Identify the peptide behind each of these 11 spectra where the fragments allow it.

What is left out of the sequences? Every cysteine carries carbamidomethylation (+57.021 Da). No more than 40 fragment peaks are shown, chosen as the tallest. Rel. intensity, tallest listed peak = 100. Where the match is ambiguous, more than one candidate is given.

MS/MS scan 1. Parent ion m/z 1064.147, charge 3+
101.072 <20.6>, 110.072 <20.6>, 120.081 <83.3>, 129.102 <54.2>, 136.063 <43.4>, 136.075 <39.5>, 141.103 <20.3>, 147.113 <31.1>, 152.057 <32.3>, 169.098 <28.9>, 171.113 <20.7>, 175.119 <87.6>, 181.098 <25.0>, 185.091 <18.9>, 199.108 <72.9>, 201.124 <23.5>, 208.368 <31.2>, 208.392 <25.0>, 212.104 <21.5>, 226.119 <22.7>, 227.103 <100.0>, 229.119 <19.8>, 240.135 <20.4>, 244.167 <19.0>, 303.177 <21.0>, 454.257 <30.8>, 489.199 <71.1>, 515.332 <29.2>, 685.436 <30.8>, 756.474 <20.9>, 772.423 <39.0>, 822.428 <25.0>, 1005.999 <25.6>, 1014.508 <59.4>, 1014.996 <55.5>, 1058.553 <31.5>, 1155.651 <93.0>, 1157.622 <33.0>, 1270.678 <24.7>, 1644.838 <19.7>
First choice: QTTMMS[Phospho]NASDDTAIPEFDPNSTAGILVQR
Conf.: unlikely
Lower-ranked matches: QTT[Phospho]MMSNASDDTAIPEFDPNSTAGILVQR [unlikely]; QT[Phospho]TMMSNASDDTAIPEFDPNSTAGILVQR [unlikely]; QTTMMSNAS[Phospho]DDTAIPEFDPNSTAGILVQR [unlikely]
The peaks do not settle the modification site.
Peak identities, assuming the first: y1 +R (175.119) | y2 +Q (303.177) | y4 +LV (515.332) | y6 +GI (685.436) | y7 +A (756.474) | y11 (1155.651) | y12 +D (1270.678) | y15++ +PEF (822.428) | b2-H2O (212.104) | a1 (101.072) | internal PEFD (489.199) | imm. F (120.081)

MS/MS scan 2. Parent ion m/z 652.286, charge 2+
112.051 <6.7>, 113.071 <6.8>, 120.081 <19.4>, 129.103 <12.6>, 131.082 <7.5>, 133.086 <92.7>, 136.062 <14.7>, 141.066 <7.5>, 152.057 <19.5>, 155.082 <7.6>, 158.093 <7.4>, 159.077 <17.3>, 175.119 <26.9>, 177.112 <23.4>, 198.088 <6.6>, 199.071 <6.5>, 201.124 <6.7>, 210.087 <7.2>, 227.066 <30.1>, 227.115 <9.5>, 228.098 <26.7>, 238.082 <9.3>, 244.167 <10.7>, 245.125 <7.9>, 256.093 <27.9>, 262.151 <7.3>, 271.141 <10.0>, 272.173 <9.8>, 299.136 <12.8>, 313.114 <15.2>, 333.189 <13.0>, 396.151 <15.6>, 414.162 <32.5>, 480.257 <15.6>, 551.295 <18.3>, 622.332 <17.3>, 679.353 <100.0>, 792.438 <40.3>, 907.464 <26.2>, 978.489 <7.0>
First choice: TGS[Phospho]ADIGAAFASR
Conf.: probable
Lower-ranked matches: -
Peak identities: y1 +R (175.119) | y2 +S (262.151) | y3 +A (333.189) | y4 +F (480.257) | y5 +A (551.295) | y6 +A (622.332) | y7 +G (679.353) | y8 +I (792.438) | y9 +D (907.464) | b2 +TG (159.077) | y1-NH3 (158.093) | y2-NH3 (245.125) | b2-H2O (141.066) | b3-H3PO4 (228.098) | b4-H3PO4 (299.136) | b5-H3PO4 (414.162) | a2 (131.082) | imm. F (120.081)

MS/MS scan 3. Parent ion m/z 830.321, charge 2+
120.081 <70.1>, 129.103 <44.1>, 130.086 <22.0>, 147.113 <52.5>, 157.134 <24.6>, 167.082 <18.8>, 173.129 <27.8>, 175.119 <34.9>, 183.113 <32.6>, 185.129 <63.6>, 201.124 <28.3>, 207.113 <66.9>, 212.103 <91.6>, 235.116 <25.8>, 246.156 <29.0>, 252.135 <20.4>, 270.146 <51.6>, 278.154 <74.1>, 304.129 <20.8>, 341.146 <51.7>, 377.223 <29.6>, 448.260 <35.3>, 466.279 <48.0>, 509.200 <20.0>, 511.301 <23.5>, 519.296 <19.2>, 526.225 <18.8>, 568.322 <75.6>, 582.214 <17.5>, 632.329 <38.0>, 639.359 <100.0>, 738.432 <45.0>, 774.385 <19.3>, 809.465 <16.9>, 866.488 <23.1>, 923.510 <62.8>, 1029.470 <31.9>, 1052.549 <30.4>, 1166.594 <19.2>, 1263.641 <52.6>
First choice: LSSFAS[Phospho]DDS[Phospho]AAAVMK
Conf.: possible
Lower-ranked matches: LSS[Phospho]FASDDS[Phospho]AAAVMK [unlikely]; LSS[Phospho]FAS[Phospho]DDSAAAVMK [unlikely]
The peaks do not settle the modification site.
Peak identities, assuming the first: y1 +K (147.113) | y2 +M (278.154) | y3 +V (377.223) | y4 +A (448.260) | y5 +A (519.296) | b2 +LS (201.124) | y1-H2O (129.103) | y1-NH3 (130.086) | y8-H3PO4 (774.385) | b2-H2O (183.113) | b3-H2O (270.146) | a2 (173.129) | imm. F (120.081)

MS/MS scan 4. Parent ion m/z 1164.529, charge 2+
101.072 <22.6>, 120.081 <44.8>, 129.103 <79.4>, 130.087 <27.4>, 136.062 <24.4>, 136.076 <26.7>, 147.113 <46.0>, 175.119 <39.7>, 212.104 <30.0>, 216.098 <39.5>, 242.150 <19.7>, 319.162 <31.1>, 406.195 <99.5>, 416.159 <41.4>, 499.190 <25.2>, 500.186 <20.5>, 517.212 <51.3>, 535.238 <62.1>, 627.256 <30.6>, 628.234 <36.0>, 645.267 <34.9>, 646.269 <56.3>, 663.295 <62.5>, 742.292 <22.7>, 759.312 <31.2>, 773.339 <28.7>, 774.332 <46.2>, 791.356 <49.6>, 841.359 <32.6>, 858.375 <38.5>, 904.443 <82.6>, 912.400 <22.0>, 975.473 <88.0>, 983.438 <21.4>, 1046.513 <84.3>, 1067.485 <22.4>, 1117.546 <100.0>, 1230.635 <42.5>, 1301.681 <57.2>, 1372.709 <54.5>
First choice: SMT[Phospho]NTGANVAALAAALQQESGDK
Conf.: possible
Lower-ranked matches: SMTNT[Phospho]GANVAALAAALQQESGDK [unlikely]; S[Phospho]MTNTGANVAALAAALQQESGDK [unlikely]
The peaks do not settle the modification site.
Peak identities, assuming the first: y1 +K (147.113) | y3 +GD (319.162) | y4 +S (406.195) | y5 +E (535.238) | y6 +Q (663.295) | y7 +Q (791.356) | y8 +L (904.443) | y9 +A (975.473) | y10 +A (1046.513) | y11 +A (1117.546) | y12 +L (1230.635) | y13 +A (1301.681) | y14 +A (1372.709) | y1-H2O (129.103) | y1-NH3 (130.087) | y6-NH3 (646.269) | y7-H2O (773.339) | y7-NH3 (774.332) | b4-H3PO4 (416.159) | b5-H3PO4 (517.212) | b7-H3PO4 (645.267) | b8-H3PO4 (759.312) | b9-H3PO4 (858.375) | internal NT (216.098) | internal LQ (242.150) | imm. Q (101.072)

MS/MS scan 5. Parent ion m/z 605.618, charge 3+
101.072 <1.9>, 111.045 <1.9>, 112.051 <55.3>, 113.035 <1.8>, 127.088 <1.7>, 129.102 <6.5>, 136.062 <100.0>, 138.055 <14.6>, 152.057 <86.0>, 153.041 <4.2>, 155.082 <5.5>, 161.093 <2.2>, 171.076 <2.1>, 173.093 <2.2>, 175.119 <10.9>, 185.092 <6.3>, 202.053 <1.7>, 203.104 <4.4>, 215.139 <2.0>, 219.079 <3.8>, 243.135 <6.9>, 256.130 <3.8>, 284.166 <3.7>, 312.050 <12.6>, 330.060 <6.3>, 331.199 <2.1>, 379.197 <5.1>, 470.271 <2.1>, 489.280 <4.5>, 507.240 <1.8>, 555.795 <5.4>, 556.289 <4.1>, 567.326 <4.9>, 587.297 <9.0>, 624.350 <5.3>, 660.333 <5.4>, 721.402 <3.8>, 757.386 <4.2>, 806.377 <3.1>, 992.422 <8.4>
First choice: VPSTQSQNAT[Phospho]PGPPPTR
Conf.: likely
Lower-ranked matches: -
Peak identities: y1 +R (175.119) | y4 +PPT (470.271) | y5 +P (567.326) | y6 +G (624.350) | y7 +P (721.402) | b3 +VPS (284.166) | imm. Q (101.072)

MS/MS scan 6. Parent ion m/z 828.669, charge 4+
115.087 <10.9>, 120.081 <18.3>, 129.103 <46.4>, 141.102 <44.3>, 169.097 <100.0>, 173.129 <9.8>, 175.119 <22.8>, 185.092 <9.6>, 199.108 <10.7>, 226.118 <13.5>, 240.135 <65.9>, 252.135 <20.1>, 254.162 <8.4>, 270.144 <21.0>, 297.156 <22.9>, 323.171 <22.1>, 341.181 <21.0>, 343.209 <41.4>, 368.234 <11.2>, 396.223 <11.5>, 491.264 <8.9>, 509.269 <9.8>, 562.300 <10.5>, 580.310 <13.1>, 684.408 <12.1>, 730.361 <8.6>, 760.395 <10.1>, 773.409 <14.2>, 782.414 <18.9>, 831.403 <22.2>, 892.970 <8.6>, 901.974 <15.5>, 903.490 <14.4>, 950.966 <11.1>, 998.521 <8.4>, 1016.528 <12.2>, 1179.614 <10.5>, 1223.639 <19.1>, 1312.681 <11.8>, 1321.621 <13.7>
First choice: VKTEPSTTATPAAGVPAAPATAPAVKDEATS[Phospho]PAR
Conf.: possible
Lower-ranked matches: VKTEPSTTATPAAGVPAAPATAPAVKDEAT[Phospho]SPAR [unlikely]
The peaks do not settle the modification site.
Peak identities, assuming the first: y1 +R (175.119) | y3 +PA (343.209) | y12 (1321.621) | y16++ (831.403) | y19++ +PAA (950.966) | b10 (1016.528) | b14 (1312.681) | y12-H3PO4 (1223.639) | y16-H3PO4++ (782.414) | y19-H3PO4++ (901.974) | b10-H2O (998.521) | internal PAA (240.135) | internal ATP-H2O (252.135) | internal ATP (270.144) | internal PAAG (297.156) | internal ATPA (341.181) | internal PAAGV (396.223)

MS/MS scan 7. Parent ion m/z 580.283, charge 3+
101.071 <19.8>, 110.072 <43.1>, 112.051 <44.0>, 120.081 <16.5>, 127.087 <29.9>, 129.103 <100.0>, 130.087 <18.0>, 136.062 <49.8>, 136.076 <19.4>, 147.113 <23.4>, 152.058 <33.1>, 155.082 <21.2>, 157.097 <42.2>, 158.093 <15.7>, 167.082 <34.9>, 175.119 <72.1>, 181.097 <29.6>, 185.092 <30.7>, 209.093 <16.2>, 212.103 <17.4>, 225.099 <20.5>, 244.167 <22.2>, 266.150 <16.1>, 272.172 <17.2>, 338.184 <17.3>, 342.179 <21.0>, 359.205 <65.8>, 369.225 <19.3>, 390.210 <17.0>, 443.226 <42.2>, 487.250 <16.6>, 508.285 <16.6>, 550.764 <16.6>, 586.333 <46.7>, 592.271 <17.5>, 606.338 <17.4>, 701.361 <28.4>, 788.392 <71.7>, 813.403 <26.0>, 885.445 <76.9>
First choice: GVKSTTS[Phospho]IPSDNLPSR
Conf.: unlikely
Lower-ranked matches: GVKS[Phospho]TTSIPSDNLPSR [unlikely]; GVKSTT[Phospho]SIPSDNLPSR [unlikely]; GVKST[Phospho]TSIPSDNLPSR [unlikely]
The peaks do not settle the modification site.
Peak identities, assuming the first: y1 +R (175.119) | y3 +PS (359.205) | y5 +NL (586.333) | y6 +D (701.361) | y7 +S (788.392) | y8 +P (885.445) | y8++ (443.226) | b2 +GV (157.097) | y1-NH3 (158.093) | y3-NH3 (342.179) | a2 (129.103) | internal PS-H2O (167.082) | internal PS (185.092)

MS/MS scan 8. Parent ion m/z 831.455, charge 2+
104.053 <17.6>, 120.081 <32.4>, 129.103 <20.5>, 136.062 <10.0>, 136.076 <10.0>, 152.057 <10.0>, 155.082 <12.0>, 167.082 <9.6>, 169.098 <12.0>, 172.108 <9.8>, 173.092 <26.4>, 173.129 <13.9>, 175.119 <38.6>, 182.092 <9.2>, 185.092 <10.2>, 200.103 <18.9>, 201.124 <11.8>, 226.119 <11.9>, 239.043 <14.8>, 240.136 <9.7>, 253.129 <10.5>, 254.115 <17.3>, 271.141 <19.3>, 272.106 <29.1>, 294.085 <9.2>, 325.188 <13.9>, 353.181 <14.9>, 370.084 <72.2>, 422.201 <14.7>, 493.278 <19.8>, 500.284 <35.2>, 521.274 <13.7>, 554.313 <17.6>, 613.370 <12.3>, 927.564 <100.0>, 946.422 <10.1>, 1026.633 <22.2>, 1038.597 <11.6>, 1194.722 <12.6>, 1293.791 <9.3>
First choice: QAAVS[Phospho]VVPTASALVIR
Conf.: probable
Lower-ranked matches: -
Peak identities: y1 +R (175.119) | y9 (927.564) | y10 +V (1026.633) | b2 +QA (200.103) | b3 +A (271.141) | y12-H3PO4 (1194.722) | y13-H3PO4 (1293.791) | b2-H2O (182.092) | b3-H2O (253.129) | b3-NH3 (254.115) | b4-NH3 (353.181) | a2 (172.108)

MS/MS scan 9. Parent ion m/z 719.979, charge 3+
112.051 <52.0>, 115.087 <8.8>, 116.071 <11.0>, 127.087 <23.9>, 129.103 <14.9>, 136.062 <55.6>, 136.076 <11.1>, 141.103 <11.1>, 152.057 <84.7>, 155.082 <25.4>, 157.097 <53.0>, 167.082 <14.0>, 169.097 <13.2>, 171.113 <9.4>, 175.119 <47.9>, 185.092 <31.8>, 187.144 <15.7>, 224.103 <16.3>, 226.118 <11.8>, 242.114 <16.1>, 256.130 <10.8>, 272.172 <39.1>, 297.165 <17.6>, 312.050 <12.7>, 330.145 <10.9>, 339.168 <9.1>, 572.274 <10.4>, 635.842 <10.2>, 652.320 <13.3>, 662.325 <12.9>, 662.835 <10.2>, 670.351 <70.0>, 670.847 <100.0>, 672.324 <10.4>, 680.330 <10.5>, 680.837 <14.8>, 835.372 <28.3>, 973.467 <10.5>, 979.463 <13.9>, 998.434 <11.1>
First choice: SPPTPGSPYQS[Phospho]PTEHNEPR
Conf.: possible
Lower-ranked matches: SPPTPGS[Phospho]PYQSPTEHNEPR [unlikely]; S[Phospho]PPTPGSPYQSPTEHNEPR [unlikely]; SPPT[Phospho]PGSPYQSPTEHNEPR [unlikely]
The peaks do not settle the modification site.
Peak identities, assuming the first: y1 +R (175.119) | y2 +P (272.172) | y5 +HNE (652.320) | y8 +PTE (979.463) | b2 +SP (185.092) | b2-H2O (167.082) | a2 (157.097) | internal PGS-H2O (224.103) | internal PGS (242.114) | internal TPG (256.130) | internal PGSP (339.168) | imm. Y (136.076)

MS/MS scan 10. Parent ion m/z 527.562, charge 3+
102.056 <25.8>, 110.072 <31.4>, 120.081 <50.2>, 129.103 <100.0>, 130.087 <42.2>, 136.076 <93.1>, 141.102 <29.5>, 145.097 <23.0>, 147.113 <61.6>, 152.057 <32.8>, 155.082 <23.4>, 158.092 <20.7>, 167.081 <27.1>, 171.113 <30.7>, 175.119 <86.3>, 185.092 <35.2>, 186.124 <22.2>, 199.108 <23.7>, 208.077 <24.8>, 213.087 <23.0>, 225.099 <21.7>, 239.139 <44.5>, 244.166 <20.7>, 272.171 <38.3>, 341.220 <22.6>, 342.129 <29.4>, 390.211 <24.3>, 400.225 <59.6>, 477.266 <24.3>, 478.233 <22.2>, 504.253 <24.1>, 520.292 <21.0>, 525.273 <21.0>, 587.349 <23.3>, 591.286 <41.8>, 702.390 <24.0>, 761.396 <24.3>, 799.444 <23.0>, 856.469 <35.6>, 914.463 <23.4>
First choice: SVTS[Phospho]S[Phospho]VVGLSNGSAR
Conf.: unlikely
Lower-ranked matches: S[Phospho]VTSS[Phospho]VVGLSNGSAR [unlikely]; SVT[Phospho]SS[Phospho]VVGLSNGSAR [unlikely]; S[Phospho]VTS[Phospho]SVVGLSNGSAR [unlikely]
The peaks do not settle the modification site.
Peak identities, assuming the first: y1 +R (175.119) | y4 +GSA (390.211) | y5 +N (504.253) | y6 +S (591.286) | y8 +GL (761.396) | y1-NH3 (158.092)

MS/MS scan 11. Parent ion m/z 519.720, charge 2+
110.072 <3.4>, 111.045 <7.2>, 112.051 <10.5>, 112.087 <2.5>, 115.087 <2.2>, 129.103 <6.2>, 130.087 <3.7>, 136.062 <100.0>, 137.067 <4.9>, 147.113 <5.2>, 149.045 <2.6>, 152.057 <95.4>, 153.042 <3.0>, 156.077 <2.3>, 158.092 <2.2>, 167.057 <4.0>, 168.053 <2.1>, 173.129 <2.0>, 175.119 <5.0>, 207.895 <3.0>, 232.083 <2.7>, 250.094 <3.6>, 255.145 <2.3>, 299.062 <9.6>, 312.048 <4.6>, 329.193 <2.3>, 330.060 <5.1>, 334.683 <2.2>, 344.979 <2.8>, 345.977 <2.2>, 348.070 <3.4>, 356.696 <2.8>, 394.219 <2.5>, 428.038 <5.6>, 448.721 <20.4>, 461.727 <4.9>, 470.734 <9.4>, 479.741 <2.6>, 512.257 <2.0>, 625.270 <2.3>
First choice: [Acetyl]-ADRGTS[Phospho]GPR
Conf.: likely
Lower-ranked matches: [Acetyl]-ADRGT[Phospho]SGPR [unlikely]
The peaks do not settle the modification site.
Peak identities, assuming the first: y1 +R (175.119) | y3 +GP (329.193) | y1-NH3 (158.092) | y2-NH3 (255.145) | y7-H3PO4++ (356.696) | precursor-H3PO4++ (470.734) | imm. R-NH3 (112.087)

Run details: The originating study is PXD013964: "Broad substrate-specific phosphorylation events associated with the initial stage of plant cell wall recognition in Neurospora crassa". Sampled organism(s): Neurospora crassa. Proteolysis: trypsin. The spectra were recorded on Q Exactive.